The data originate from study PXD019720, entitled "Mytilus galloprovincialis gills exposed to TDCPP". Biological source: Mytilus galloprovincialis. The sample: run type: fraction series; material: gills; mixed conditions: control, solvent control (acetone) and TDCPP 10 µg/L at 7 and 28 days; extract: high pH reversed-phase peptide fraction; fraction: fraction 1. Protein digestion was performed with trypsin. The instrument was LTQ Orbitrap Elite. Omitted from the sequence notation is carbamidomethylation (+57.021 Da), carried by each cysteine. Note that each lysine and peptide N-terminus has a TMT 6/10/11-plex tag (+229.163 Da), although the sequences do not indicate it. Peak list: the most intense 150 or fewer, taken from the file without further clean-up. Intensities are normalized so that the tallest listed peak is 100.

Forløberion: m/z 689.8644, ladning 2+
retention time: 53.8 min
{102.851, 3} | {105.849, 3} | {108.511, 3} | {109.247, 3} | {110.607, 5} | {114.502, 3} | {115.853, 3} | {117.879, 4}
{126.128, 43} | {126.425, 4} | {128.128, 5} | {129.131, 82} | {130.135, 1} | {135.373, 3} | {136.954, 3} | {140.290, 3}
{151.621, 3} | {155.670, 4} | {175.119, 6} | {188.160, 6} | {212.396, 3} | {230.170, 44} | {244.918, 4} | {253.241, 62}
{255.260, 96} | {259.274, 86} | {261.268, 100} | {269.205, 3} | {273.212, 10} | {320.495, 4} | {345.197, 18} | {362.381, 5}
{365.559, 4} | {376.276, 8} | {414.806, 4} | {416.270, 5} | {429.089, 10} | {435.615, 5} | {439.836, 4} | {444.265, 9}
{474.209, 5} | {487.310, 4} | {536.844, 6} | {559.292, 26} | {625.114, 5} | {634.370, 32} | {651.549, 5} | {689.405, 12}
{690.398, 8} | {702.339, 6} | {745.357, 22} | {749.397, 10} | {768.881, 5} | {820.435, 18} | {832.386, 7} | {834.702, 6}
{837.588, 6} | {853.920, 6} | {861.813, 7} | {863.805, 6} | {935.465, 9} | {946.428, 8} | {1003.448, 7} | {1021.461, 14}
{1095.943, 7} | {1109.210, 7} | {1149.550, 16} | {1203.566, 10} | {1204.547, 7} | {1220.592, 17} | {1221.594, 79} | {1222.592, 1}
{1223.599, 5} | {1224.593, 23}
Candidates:
- DVDADSNGK: secure
Monoisotopic mass: 1377.7142 Da
Explained intensity: 33%
Bond coverage: 8 of 8
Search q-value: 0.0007
From protein: Sulfhydryl light chain (MGAL_10B069198, A0A8B6CHC6)
Observed mass: 1377.714 Da
Order taken from the database: none
Interpreted peaks: 126.128 is tag reporter, 128.128 is tag reporter, 129.131 is tag reporter, 130.135 is tag reporter, 230.170 is whole tag, 345.197 is b1, 376.276 is y1, 416.270 is a2, 444.265 is b2, 559.292 is b3, 634.370 is y4, 745.357 is b5, 749.397 is y5, 820.435 is y6, 832.386 is b6, 935.465 is y7, 946.428 is b7, 1003.448 is b8